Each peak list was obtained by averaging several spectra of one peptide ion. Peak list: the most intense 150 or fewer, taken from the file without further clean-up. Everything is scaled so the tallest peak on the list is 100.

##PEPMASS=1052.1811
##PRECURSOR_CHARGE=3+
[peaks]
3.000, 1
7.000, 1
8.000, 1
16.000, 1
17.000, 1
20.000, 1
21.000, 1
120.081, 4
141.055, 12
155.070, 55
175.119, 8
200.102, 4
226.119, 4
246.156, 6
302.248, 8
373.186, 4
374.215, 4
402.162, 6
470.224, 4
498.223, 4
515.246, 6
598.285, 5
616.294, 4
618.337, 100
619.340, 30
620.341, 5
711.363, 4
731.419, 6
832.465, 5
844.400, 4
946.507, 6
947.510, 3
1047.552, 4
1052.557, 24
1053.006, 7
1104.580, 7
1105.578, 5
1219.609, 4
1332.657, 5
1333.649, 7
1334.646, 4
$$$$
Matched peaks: 175.119 y1, 246.156 y2, 374.215 y3, 618.337 y5, 731.419 y6, 832.465 y7, 946.507 y8, 1047.552 y9, 1104.580 y10, 1332.657 y12, 402.162 b4, 515.246 b5, 616.294 b6, 844.400 b8, 498.223 b5-NH3, 598.285 b6-H2O, 711.363 b7-H2O, 200.102 int QA, 373.186 int PFQ, 120.081 imm F, 619.340 y5 isotope, 620.341 y5 2nd isotope, 947.510 y8 isotope, 1105.578 y10 isotope, 1333.649 y12 isotope, 1334.646 y12 2nd isotope
Best hit: TGNELTLDGATFSAETTLNNGTNTIPFQAR
How sure: strong
Modified residues: none
Chemical formula: C134H212N38O50
Theoretical neutral mass: 3153.5214 Da
Intensity explained: 68%

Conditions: Organism: Escherichia coli. Fragmentation technique: HCD.